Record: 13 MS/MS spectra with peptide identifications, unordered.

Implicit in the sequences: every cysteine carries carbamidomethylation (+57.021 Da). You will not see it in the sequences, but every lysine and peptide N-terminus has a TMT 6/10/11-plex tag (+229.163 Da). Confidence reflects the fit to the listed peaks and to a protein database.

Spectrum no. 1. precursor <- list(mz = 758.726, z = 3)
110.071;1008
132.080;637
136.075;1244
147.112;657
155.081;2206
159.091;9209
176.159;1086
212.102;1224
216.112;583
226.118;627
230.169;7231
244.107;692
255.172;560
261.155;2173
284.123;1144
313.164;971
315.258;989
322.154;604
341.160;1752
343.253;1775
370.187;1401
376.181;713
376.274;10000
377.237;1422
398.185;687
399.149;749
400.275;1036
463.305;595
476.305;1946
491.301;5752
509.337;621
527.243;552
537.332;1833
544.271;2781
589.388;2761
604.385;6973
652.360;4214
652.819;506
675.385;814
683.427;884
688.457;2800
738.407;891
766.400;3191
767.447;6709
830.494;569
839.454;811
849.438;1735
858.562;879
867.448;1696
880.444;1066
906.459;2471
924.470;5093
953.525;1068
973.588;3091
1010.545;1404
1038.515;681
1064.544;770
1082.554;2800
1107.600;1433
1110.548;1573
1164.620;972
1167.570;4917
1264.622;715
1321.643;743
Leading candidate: IGHDNTGWGPGWYLDK
Estimated probability: 0.99
Formula: C100[13C]8H154N24[15N]2O28 | Calculated monoisotopic mass: 2273.1635 Da | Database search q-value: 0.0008
Assigned peaks:
| m/z | ion |
|---|---|
| 376.274 | y1 |
| 159.091 | Imm-W |
| 230.169 | intact tag |
| 604.385 | y3 |
| 767.447 | y4 |
| 491.301 | y2 |
| 924.470 | b7 |
| 1167.570 | b9 |
| 652.360 | b4 |
| 766.400 | b5 |
| 1082.554 | a8 |
| 906.459 | b7-H2O |
| 155.081 | int(GP) |
| 537.332 | b3 |
| 343.253 | b1 |
| 341.160 | int(WGP) |
| 849.438 | b6-H2O |
| 867.448 | b6 |
| 1110.548 | b8 |
| 1107.600 | y7 |
| 1010.545 | y6 |
| 136.075 | Imm-Y |
| 212.102 | int(GPG) |
| 953.525 | y5 |
| 400.275 | b2 |
| 110.071 | Imm-H |
| 315.258 | a1 |
| 1164.620 | y8 |
| 738.407 | a5 |
| 839.454 | a6 |
| 1321.643 | b11 |
| 1264.622 | b10 |
| 244.107 | int(GW) |
| 509.337 | a3 |
| 216.112 | int(GW-CO) |
| 652.819 | b11-NH3++ |

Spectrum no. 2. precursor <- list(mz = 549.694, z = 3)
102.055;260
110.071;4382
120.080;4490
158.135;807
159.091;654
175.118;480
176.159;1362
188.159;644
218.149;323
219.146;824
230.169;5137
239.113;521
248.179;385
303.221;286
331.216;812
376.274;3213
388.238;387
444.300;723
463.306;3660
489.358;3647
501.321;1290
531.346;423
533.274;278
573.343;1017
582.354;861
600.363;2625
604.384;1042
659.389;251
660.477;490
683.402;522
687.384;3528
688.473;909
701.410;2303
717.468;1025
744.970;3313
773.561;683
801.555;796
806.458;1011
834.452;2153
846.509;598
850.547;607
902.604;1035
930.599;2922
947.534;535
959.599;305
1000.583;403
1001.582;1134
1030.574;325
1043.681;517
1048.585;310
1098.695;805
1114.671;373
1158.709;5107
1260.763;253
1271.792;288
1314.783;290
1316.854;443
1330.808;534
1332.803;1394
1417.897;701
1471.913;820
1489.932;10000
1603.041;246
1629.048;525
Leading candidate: TKLELDIK
Estimated probability: 0.99
Formula: C67[13C]12H138N13[15N]3O20 | Calculated monoisotopic mass: 1646.0587 Da | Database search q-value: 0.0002
Assigned peaks:
| m/z | ion |
|---|---|
| 230.169 | intact tag |
| 1158.709 | b6 |
| 489.358 | y2 |
| 376.274 | y1 |
| 930.599 | b4 |
| 604.384 | y3 |
| 902.604 | a4 |
| 717.468 | y4 |
| 688.473 | b2 |
| 331.216 | b1 |
| 801.555 | b3 |
| 773.561 | a3 |
| 846.509 | y5 |
| 1043.681 | b5 |
| 660.477 | a2 |
| 1316.854 | y7 |
| 959.599 | y6 |
| 1271.792 | b7 |
| 303.221 | a1 |
| 102.055 | Imm-E |

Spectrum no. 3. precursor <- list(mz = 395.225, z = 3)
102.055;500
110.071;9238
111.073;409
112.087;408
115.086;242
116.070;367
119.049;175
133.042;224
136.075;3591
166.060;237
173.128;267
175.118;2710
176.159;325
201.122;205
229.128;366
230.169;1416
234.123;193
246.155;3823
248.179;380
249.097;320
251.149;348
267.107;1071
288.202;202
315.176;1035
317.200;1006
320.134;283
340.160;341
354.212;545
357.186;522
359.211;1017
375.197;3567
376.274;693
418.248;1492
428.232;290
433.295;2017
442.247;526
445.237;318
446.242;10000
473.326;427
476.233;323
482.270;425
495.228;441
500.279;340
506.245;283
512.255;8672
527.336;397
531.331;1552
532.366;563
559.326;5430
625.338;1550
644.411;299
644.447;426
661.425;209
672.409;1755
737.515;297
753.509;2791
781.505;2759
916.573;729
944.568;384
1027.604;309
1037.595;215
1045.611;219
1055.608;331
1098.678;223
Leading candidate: SEILHEAR
Estimated probability: 0.99
Formula: C48[13C]4H87N14[15N]O16 | Calculated monoisotopic mass: 1182.6560 Da | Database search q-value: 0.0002
Assigned peaks:
| m/z | ion |
|---|---|
| 446.242 | b2 |
| 110.071 | Imm-H |
| 512.255 | y4 |
| 559.326 | b3 |
| 246.155 | y2 |
| 375.197 | y3 |
| 175.118 | y1 |
| 672.409 | b4 |
| 531.331 | a3 |
| 625.338 | y5 |
| 418.248 | a2 |
| 230.169 | intact tag |
| 267.107 | int(HE) |
| 317.200 | b1 |
| 357.186 | y3-H2O |
| 102.055 | Imm-E |
| 495.228 | y4-NH3 |
| 111.073 | Imm-H 13C |
| 112.087 | Imm-R-NH3 |
| 229.128 | y2-NH3 |
| 251.149 | int(LH) |
| 249.097 | int(HE-H2O) |
| 644.411 | a4 |
| 428.232 | b2-H2O |

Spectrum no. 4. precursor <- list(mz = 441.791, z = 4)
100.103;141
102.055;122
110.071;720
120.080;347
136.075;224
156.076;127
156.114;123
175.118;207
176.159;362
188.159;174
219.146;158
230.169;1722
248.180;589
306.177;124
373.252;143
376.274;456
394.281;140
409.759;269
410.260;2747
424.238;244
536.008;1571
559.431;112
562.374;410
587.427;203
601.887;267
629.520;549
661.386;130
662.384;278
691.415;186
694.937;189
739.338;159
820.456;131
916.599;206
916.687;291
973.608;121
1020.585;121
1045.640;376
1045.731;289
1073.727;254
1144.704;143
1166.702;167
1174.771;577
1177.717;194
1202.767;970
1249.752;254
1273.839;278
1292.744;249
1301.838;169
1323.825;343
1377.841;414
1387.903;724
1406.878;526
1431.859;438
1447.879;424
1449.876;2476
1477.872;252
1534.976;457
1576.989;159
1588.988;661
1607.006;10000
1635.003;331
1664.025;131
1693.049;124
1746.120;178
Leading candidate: KKEEVSK
Estimated probability: 0.90
Formula: C68[13C]16H146N14[15N]4O21 | Calculated monoisotopic mass: 1763.1328 Da | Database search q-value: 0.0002
Assigned peaks:
| m/z | ion |
|---|---|
| 230.169 | intact tag |
| 1202.767 | b4 |
| 1174.771 | a4 |
| 376.274 | y1 |
| 562.374 | y3 |
| 916.687 | a2 |
| 1045.731 | a3 |
| 1273.839 | a5 |
| 601.887 | b4++ |
| 1073.727 | b3 |
| 587.427 | b1 |
| 1177.717 | y6 |
| 694.937 | b6++ |
| 691.415 | y4 |
| 1301.838 | b5 |
| 820.456 | y5 |
| 102.055 | Imm-E |
| 559.431 | a1 |

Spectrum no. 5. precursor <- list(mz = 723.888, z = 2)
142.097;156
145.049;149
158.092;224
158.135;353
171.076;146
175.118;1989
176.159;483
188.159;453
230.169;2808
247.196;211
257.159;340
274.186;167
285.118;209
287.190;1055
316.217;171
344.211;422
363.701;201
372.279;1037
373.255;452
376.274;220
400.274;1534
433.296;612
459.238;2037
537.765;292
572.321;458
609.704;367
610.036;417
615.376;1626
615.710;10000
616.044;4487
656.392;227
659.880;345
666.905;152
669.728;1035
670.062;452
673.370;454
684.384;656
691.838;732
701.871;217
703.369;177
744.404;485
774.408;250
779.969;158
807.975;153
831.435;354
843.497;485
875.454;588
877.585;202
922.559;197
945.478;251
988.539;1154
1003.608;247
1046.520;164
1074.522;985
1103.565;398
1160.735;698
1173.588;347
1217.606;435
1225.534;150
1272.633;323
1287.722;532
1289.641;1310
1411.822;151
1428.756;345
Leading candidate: NDITASNEVVR
Estimated probability: 0.99
Formula: C57[13C]4H104N17[15N]O22 | Calculated monoisotopic mass: 1445.7677 Da | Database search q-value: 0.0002
Assigned peaks:
| m/z | ion |
|---|---|
| 230.169 | intact tag |
| 459.238 | b2 |
| 175.118 | y1 |
| 988.539 | y9 |
| 1074.522 | b8 |
| 875.454 | y8 |
| 744.404 | b5 |
| 572.321 | b3 |
| 673.370 | b4 |
| 373.255 | y3 |
| 344.211 | b1 |
| 1103.565 | y10 |
| 831.435 | b6 |
| 1173.588 | b9 |
| 257.159 | y2-NH3 |
| 945.478 | b7 |
| 774.408 | y7 |
| 158.092 | y1-NH3 |
| 703.369 | y6 |
| 316.217 | a1 |
| 274.186 | y2 |
| 1046.520 | a8 |

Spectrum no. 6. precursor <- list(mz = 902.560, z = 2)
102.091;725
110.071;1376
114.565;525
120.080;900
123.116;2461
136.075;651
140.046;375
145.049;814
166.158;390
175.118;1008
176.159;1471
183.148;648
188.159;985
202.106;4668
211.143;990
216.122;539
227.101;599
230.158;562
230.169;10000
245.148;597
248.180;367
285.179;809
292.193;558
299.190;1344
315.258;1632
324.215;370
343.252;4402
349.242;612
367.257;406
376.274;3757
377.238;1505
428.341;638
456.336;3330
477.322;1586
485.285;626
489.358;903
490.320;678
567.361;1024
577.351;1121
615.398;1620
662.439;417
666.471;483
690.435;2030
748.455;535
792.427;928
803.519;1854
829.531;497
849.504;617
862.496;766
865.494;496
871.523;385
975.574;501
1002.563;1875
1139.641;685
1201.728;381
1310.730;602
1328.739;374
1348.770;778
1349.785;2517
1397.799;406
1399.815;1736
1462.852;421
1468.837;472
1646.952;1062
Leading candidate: LLPLYINCVLK
Estimated probability: 0.99
Formula: C80[13C]8H148N16[15N]2O19S | Calculated monoisotopic mass: 1803.1098 Da | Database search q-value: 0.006
Assigned peaks:
| m/z | ion |
|---|---|
| 230.169 | intact tag |
| 343.252 | b1 |
| 376.274 | y1 |
| 456.336 | b2 |
| 315.258 | a1 |
| 489.358 | y2 |
| 1348.770 | y9 |
| 862.496 | y5 |
| 136.075 | Imm-Y |
| 428.341 | a2 |
| 748.455 | y4 |
| 975.574 | y6 |
| 829.531 | b5 |
| 666.471 | b4 |

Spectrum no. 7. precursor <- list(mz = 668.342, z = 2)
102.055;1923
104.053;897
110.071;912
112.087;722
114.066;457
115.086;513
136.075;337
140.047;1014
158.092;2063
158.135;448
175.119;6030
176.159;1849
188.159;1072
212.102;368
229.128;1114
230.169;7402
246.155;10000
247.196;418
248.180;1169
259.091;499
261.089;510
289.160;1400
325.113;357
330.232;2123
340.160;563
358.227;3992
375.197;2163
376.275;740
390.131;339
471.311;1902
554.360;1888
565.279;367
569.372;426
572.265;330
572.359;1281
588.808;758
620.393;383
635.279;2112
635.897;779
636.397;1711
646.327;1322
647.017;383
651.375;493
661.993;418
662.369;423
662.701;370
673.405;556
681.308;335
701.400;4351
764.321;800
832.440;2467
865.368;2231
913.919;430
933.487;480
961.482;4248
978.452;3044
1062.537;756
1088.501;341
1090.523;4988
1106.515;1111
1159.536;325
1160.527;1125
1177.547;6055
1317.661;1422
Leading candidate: QLTEMEEAR
Estimated probability: 0.99
Formula: C52[13C]4H95N14[15N]O20S | Calculated monoisotopic mass: 1334.6703 Da | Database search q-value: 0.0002
Assigned peaks:
| m/z | ion |
|---|---|
| 246.155 | y2 |
| 230.169 | intact tag |
| 175.119 | y1 |
| 1090.523 | b7 |
| 701.400 | b4 |
| 961.482 | b6 |
| 358.227 | b1 |
| 978.452 | y8 |
| 832.440 | b5 |
| 865.368 | y7 |
| 375.197 | y3 |
| 330.232 | a1 |
| 635.279 | y5 |
| 158.092 | y1-NH3 |
| 102.055 | Imm-E |
| 471.311 | b2 |
| 572.359 | b3 |
| 229.128 | y2-NH3 |
| 104.053 | Imm-M |
| 764.321 | y6 |
| 1062.537 | a7 |
| 112.087 | Imm-R-NH3 |
| 673.405 | a4 |
| 261.089 | int(EM) |
| 259.091 | int(EE) |
| 933.487 | a6 |
| 390.131 | int(EME) |

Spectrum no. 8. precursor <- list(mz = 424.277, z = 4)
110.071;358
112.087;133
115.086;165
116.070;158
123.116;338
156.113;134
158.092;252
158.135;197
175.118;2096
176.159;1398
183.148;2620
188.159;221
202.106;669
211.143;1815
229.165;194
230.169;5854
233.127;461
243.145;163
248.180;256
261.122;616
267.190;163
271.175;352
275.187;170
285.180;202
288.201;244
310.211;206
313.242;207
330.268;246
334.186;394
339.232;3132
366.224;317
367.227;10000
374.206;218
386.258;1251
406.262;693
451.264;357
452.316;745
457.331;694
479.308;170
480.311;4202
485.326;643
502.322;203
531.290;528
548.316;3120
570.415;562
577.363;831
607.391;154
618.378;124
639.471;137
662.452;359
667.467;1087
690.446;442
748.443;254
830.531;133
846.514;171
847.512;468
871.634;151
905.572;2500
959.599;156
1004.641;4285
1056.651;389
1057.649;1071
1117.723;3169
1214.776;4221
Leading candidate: HLPLVKPYLR
Estimated probability: 0.99
Formula: C76[13C]8H138N18[15N]2O16 | Calculated monoisotopic mass: 1693.0809 Da | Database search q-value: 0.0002
Assigned peaks:
| m/z | ion |
|---|---|
| 367.227 | b1 |
| 230.169 | intact tag |
| 1004.641 | y6 |
| 1214.776 | y8 |
| 480.311 | b2 |
| 1117.723 | y7 |
| 339.232 | a1 |
| 548.316 | y4 |
| 183.148 | int(LP-CO) |
| 905.572 | y5 |
| 175.118 | y1 |
| 211.143 | int(LP) |
| 386.258 | b5-H2O++ |
| 667.467 | int(PLVK) |
| 577.363 | b3 |
| 452.316 | a2 |
| 457.331 | int(VK) |
| 261.122 | int(PY) |
| 570.415 | int(LVK) |
| 531.290 | y4-NH3 |
| 233.127 | int(PY-CO) |
| 690.446 | b4 |
| 662.452 | a4 |
| 110.071 | Imm-H |
| 451.264 | y3 |
| 271.175 | y2-NH3 |
| 158.092 | y1-NH3 |
| 288.201 | y2 |
| 374.206 | int(PYL) |
| 310.211 | int(PLV) |
| 112.087 | Imm-R-NH3 |
| 618.378 | int(KPY) |

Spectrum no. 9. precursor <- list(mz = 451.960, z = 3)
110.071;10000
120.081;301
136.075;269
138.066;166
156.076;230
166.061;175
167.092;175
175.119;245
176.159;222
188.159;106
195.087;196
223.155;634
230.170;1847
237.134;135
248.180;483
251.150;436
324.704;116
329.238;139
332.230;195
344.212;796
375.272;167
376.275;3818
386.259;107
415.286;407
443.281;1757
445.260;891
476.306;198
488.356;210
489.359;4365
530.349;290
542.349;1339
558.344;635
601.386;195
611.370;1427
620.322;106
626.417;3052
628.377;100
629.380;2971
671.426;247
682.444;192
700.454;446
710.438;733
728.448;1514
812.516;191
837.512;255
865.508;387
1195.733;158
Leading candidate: NVVSVHLK
Estimated probability: 0.99
Formula: C56[13C]8H110N14[15N]2O15 | Calculated monoisotopic mass: 1352.8546 Da | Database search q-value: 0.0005
Assigned peaks:
| m/z | ion |
|---|---|
| 110.071 | Imm-H |
| 489.359 | y2 |
| 376.275 | y1 |
| 626.417 | y3 |
| 629.380 | b4 |
| 230.170 | intact tag |
| 443.281 | b2 |
| 728.448 | b5 |
| 611.370 | b4-H2O |
| 542.349 | b3 |
| 344.212 | b1 |
| 710.438 | b5-H2O |
| 223.155 | int(HL-CO) |
| 700.454 | a5 |
| 251.150 | int(HL) |
| 415.286 | a2 |
| 865.508 | b6 |
| 837.512 | a6 |
| 601.386 | a4 |
| 812.516 | y5 |
| 237.134 | int(VH) |

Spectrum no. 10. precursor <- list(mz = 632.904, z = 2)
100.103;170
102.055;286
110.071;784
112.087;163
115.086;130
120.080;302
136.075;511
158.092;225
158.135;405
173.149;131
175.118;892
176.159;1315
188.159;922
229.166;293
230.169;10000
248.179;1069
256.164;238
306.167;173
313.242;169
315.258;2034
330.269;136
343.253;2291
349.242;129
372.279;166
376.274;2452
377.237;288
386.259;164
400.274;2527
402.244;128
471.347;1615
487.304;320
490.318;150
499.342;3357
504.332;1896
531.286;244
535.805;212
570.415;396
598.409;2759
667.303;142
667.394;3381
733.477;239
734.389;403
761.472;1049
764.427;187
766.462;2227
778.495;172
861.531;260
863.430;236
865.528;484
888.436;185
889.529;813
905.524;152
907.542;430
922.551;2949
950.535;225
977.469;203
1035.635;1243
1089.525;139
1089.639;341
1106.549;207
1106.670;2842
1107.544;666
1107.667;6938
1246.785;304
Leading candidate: LGVVYQK
Estimated probability: 0.99
Formula: C54[13C]8H103N11[15N]2O14 | Calculated monoisotopic mass: 1263.7957 Da | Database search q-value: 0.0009
Assigned peaks:
| m/z | ion |
|---|---|
| 230.169 | intact tag |
| 667.394 | y3 |
| 499.342 | b3 |
| 922.551 | y6 |
| 598.409 | b4 |
| 400.274 | b2 |
| 376.274 | y1 |
| 343.253 | b1 |
| 766.462 | y4 |
| 315.258 | a1 |
| 504.332 | y2 |
| 471.347 | a3 |
| 761.472 | b5 |
| 889.529 | b6 |
| 136.075 | Imm-Y |
| 865.528 | y5 |
| 570.415 | a4 |
| 487.304 | y2-NH3 |
| 861.531 | a6 |
| 733.477 | a5 |
| 256.164 | int(GVV) |
| 372.279 | a2 |
| 905.524 | y6-NH3 |

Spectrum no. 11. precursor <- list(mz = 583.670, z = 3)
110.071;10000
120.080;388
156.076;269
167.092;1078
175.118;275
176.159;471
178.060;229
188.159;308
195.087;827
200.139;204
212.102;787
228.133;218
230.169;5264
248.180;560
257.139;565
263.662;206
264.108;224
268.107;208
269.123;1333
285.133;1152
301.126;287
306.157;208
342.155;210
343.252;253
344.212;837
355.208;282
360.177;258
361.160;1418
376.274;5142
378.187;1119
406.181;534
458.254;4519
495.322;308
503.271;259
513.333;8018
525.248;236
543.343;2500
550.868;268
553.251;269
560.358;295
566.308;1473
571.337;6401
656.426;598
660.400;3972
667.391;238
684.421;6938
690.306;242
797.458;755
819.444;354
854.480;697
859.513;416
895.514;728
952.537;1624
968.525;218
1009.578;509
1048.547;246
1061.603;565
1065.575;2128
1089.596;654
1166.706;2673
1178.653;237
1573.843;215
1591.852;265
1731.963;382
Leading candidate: NNIIPNGHFHK
Estimated probability: 0.99
Formula: C74[13C]8H127N21[15N]2O19 | Calculated monoisotopic mass: 1747.9888 Da | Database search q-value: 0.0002
Assigned peaks:
| m/z | ion |
|---|---|
| 110.071 | Imm-H |
| 513.333 | y2 |
| 684.421 | b4 |
| 571.337 | b3 |
| 230.169 | intact tag |
| 376.274 | y1 |
| 458.254 | b2 |
| 660.400 | y3 |
| 543.343 | a3 |
| 1065.575 | y7 |
| 952.537 | b7 |
| 269.123 | int(PNG) |
| 285.133 | int(HF) |
| 167.092 | int(GH-CO) |
| 344.212 | b1 |
| 195.087 | int(GH) |
| 212.102 | int(PN) |
| 797.458 | y4 |
| 895.514 | b6 |
| 854.480 | y5 |
| 1089.596 | b8 |
| 656.426 | a4 |
| 257.139 | int(HF-CO) |
| 1061.603 | a8 |
| 406.181 | int(PNGH) |
| 120.080 | Imm-F |
| 495.322 | y2-H2O |
| 553.251 | int(PNGHF) |
| 1048.547 | y7-NH3 |
| 690.306 | int(PNGHFH) |
| 667.391 | b4-NH3 |
| 1178.653 | y8 |
| 228.133 | int(NI) |
| 968.525 | y6 |
| 342.155 | int(GHF) |
| 200.139 | int(NI-CO) |

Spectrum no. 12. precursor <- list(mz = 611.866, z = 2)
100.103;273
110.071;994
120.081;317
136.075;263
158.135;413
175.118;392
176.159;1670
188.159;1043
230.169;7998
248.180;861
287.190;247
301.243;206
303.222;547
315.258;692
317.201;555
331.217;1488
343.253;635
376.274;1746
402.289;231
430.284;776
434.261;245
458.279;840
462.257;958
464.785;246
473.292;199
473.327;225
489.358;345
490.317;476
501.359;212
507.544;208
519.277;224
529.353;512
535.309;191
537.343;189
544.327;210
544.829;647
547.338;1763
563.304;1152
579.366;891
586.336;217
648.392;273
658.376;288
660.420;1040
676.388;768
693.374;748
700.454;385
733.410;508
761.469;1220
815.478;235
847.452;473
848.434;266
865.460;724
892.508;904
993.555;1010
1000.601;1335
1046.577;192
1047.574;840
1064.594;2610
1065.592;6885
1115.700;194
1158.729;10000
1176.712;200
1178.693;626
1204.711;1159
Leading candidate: TMTLGNK
Estimated probability: 0.99
Formula: C47[13C]8H97N11[15N]2O15S | Calculated monoisotopic mass: 1221.7157 Da | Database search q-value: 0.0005
Assigned peaks:
| m/z | ion |
|---|---|
| 230.169 | intact tag |
| 547.338 | y3 |
| 376.274 | y1 |
| 331.217 | b1 |
| 761.469 | y5 |
| 563.304 | b3 |
| 660.420 | y4 |
| 462.257 | b2 |
| 892.508 | y6 |
| 676.388 | b4 |
| 303.222 | a1 |
| 733.410 | b5 |
| 490.317 | y2 |
| 847.452 | b6 |
| 658.376 | b4-H2O |
| 648.392 | a4 |
| 434.261 | a2 |
| 473.292 | y2-NH3 |
| 535.309 | a3 |

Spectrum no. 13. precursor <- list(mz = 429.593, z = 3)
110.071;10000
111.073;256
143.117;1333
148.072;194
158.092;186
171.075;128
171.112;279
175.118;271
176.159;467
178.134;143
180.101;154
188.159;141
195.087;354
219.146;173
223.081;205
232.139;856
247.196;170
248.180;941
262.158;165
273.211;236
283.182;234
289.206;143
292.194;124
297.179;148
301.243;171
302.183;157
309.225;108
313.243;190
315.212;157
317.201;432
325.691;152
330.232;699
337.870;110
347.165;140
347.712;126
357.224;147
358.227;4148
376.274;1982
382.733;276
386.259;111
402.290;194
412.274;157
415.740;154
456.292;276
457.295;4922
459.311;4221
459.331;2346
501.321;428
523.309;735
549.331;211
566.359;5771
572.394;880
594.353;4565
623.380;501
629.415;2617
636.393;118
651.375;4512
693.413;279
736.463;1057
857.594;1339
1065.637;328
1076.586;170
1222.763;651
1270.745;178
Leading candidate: QVHGLM(+15.99)K
Estimated probability: 0.99
Formula: C51[13C]8H101N13[15N]2O14S | Calculated monoisotopic mass: 1285.7582 Da | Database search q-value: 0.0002
Assigned peaks:
| m/z | ion |
|---|---|
| 110.071 | Imm-H |
| 566.359 | a3 |
| 457.295 | b2 |
| 594.353 | b3 |
| 651.375 | b4 |
| 459.311 | y2-CH4SO |
| 358.227 | b1 |
| 629.415 | y4-CH4SO |
| 376.274 | y1 |
| 143.117 | int(GL-CO) |
| 572.394 | y3-CH4SO |
| 523.309 | y2 |
| 330.232 | a1 |
| 623.380 | a4 |
| 195.087 | int(HG) |
| 693.413 | y4 |
| 171.112 | int(GL) |
| 382.733 | b5++ |
| 111.073 | Imm-H 13C |
| 262.158 | y2++ |
| 415.740 | y5++ |
| 636.393 | y3 |

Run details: The sample analysed here came from Nematostella vectensis. Enzymatic digestion was performed using trypsin. Run on Q Exactive.